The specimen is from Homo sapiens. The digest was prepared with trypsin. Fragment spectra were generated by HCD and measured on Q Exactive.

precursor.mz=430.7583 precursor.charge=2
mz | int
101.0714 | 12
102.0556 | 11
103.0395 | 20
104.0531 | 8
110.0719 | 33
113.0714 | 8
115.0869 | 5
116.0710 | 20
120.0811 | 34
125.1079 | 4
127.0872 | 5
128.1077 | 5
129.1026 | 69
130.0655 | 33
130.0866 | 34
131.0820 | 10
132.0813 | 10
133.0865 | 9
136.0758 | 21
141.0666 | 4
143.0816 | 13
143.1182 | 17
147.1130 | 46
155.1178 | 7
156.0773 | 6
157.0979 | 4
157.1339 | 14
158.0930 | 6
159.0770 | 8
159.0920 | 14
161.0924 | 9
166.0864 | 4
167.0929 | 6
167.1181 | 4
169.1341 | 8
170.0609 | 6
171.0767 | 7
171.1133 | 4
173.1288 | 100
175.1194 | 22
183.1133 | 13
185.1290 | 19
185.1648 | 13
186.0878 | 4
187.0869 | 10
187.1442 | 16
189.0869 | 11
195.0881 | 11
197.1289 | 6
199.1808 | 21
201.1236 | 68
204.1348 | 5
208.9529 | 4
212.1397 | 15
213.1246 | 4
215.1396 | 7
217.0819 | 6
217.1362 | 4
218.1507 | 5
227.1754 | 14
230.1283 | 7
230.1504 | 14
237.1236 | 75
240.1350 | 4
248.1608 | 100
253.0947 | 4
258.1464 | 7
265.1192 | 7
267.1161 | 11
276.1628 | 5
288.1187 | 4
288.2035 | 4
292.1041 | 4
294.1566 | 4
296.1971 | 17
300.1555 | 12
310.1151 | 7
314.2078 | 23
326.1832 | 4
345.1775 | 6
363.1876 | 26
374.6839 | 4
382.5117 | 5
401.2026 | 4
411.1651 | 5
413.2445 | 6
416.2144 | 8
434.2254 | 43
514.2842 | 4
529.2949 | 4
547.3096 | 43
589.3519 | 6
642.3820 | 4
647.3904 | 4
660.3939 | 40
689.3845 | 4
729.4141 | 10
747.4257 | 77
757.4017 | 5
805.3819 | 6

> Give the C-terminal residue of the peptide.
Lysine, symbol K.

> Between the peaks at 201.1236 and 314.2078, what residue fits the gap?
Gap: 113.0842 | Match: leucine or isoleucine (L/I) | Residue mass: 113.0841

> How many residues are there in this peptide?
8 residues long.

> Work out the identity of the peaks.
147.1130: y_1
218.1507: y_2
434.2254: y_4
547.3096: y_5
660.3939: y_6
201.1236: b_2
314.2078: b_3
129.1026: y_1-H2O
130.0866: y_1-NH3
416.2144: y_4-H2O
529.2949: y_5-H2O
642.3820: y_6-H2O
183.1133: b_2-H2O
296.1971: b_3-H2O
173.1288: a_2
288.1187: int(SEA)
401.2026: int(LSEA)
102.0556: E immonium

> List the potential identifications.
  TVLLSEAK - 0.95